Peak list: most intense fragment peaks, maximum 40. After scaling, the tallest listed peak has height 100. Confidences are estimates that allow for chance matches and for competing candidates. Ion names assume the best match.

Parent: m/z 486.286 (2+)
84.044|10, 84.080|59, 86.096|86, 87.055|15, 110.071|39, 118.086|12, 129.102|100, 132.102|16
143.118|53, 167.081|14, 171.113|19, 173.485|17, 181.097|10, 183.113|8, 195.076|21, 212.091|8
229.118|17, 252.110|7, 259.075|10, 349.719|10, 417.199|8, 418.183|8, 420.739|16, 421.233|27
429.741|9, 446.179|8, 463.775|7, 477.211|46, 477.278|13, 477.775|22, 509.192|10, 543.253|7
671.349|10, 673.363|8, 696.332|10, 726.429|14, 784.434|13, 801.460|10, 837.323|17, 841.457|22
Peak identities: 132.102 = y1 +L; 673.363 = y7; 801.460 = y8 +K; 171.113 = b2 +GL; 726.429 = b8; 420.739 = b9 2+ +N; 229.118 = y2-NH3; 784.434 = y8-NH3; 143.118 = a2; 477.278 = prec-H2O 2+; 477.775 = prec-NH3 2+; 84.080 = immonium K-NH3; 86.096 = immonium L/I; 87.055 = immonium N
Peptide: GLKKGGNANL
Probability: 90%
Next best: n/a
PTMs: none
Molecular formula: C41H74N14O13
Monoisotopic mass: 970.5560 Da
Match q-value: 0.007
Source protein: A-kinase anchor protein 13 (AKAP13, Q12802)
Protein positions: 2501-2510
Species: Homo sapiens
Neutral mass: 970.557 Da
Residues whose order the peaks leave open: G1-L2, K4-A8

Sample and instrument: Sample: Homo sapiens. Sample details: run type: fraction series; strain: SK-N-MC expressing HLA-A*02:01; material: cells; health: Ewing sarcoma; treatment: interferon gamma; dose: 100 IU/mL; time: 24 h; extract: HLA class I peptides (bb7.2 immunoprecipitation); fraction: 10. The peptides under study were measured in the absence of a protease digestion step. The peptide ions were fragmented by HCD; the mass spectrometer was Orbitrap Fusion.